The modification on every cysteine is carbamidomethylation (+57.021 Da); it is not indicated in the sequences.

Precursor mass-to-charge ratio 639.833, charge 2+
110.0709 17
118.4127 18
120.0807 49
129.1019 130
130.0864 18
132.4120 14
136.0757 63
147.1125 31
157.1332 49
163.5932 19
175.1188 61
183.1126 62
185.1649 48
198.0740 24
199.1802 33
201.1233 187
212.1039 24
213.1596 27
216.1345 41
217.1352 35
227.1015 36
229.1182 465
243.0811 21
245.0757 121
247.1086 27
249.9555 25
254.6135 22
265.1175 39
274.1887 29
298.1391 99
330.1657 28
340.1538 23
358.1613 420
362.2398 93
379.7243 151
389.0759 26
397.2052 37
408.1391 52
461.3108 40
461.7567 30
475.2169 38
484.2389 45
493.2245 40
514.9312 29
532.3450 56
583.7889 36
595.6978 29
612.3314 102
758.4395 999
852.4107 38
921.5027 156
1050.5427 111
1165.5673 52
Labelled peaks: y1-H2O (129.1019); y1-NH3 (130.0864); immonium Y (136.0757); y1 (147.1125); a2 (201.1233); int. SK (216.1345); int. PE (227.1015); b2 (229.1182); int. DE (245.0757); int. PEA (298.1391); a3 (330.1657); b3-H2O (340.1538); b3 (358.1613); y3 (362.2398); y7²⁺ (379.7243); int. PEAV (397.2052); int. DEY (408.1391); y4 (461.3108); int. PEAVS (484.2389); y5 (532.3450); int. PEAVSK (612.3314); y7 (758.4395); y8 (921.5027); y9 (1050.5427); y10 (1165.5673)
Candidates: {"LDEYPEAVSKK": "firm"}
Modified residues: none
Elemental formula: C57H91N13O20
Theoretical neutral mass: 1277.6503 Da
Explained intensity: 80%
Organism: Homo sapiens

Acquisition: The sample was sourced from Homo sapiens. Fragmentation technique: HCD.